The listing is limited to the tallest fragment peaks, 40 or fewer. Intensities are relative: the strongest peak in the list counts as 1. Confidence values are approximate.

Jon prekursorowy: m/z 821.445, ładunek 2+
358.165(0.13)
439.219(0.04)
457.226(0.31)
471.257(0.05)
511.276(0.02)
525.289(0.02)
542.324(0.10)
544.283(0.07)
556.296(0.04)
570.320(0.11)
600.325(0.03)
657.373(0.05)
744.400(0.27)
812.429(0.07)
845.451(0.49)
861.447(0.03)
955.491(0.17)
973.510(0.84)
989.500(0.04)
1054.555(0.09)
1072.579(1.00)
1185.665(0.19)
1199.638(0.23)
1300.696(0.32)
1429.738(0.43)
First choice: LVEDIVQTSINTGPR (confidence 0.99)
Annotation:
- 544.28: y5+
- 657.37: y6+
- 744.40: y7+
- 845.45: y8+
- 973.51: y9+
- 1072.58: y10+
- 1185.67: y11+
- 1300.70: y12+
- 1429.74: y13+
- 457.23: b4+
- 570.32: b5+
- 955.49: y9-H2O+
- 1054.56: y10-H2O+
- 439.22: b4-H2O+
- 542.32: a5+
- 812.43: p-H2O++
- 358.17: EDI internal

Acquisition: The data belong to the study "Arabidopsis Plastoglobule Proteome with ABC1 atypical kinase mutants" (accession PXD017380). The material is from Arabidopsis thaliana. Sample conditions: strain: Col-0; time: 2.5 weeks growth; medium: soil, 16 hour photoperiod. Protease: trypsin. Instrument used: Q Exactive.